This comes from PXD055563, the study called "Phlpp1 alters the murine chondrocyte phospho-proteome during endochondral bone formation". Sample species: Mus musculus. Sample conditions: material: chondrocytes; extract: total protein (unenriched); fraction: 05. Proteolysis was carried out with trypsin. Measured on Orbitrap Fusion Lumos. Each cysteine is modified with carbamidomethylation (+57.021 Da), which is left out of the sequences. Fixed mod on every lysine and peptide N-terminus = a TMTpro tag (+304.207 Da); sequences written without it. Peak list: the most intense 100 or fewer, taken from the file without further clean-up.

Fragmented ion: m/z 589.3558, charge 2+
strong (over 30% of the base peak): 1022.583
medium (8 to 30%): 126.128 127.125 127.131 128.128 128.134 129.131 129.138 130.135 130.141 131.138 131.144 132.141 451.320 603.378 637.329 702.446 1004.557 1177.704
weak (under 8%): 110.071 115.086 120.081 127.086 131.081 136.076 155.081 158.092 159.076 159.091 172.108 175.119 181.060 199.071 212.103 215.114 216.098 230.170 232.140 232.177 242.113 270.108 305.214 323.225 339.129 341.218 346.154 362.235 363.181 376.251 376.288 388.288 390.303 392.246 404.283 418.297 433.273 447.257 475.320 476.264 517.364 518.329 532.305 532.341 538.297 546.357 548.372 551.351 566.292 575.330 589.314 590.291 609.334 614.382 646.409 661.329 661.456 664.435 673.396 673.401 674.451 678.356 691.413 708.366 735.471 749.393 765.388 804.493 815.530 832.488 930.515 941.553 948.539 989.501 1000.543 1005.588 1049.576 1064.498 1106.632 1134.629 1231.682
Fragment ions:
y1 +R 175.12
y2 +G 232.14
y3 +M 363.18
y4 +L 476.26
y5 +V 575.33
b1 +G 362.24
b2 +L 475.32
b3 +Q 603.38
b4 +V 702.45
b5 +L 815.53
y1-NH3 158.09
y2-NH3 215.11
y3-NH3 346.15
a4 674.45
p 1177.70
tag ion 305.21
tag reporter 126.13
tag reporter 127.13
tag reporter 127.13
tag reporter 128.13
tag reporter 128.13
tag reporter 129.13
tag reporter 129.14
tag reporter 130.14
tag reporter 130.14
tag reporter 131.14
tag reporter 131.14
tag reporter 132.14
Peptide call: GLQVLMGR (90%)
PTMs: only the fixed ones; Molecular formula: C45[13C]7H93N13[15N]2O13S; Mass error: -0.3 ppm; Share of listed intensity explained: 51%